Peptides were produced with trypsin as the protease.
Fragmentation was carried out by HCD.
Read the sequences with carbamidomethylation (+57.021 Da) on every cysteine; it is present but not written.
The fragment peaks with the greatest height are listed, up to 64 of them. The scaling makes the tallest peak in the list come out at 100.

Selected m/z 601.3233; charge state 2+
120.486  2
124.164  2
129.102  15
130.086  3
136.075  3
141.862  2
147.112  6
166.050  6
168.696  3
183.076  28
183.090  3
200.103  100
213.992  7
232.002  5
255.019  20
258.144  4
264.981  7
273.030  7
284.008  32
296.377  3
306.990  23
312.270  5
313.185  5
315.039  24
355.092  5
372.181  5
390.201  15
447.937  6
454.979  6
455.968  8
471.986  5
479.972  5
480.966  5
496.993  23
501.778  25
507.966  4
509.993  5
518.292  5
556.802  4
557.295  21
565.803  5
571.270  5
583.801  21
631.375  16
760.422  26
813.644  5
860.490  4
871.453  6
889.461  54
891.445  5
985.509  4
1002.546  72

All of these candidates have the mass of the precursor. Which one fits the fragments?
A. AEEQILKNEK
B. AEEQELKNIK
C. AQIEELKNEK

C: AQIEELKNEK. Match counts for b and y ions: 6 for A, 2 for B and 12 for C.

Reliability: 99%
Assigned peaks: 129.102 (y1-H2O), 130.086 (y1-NH3), 147.112 (y1), 183.076 (b2-NH3), 200.103 (b2), 258.144 (y2-H2O), 313.185 (b3), 390.201 (y3), 501.778 (y8 2+), 518.292 (y4), 556.802 (y9-H2O 2+), 557.295 (y9-NH3 2+), 565.803 (y9 2+), 571.270 (b5), 631.375 (y5), 760.422 (y6), 871.453 (y7-H2O), 889.461 (y7), 985.509 (y8-NH3), 1002.546 (y8)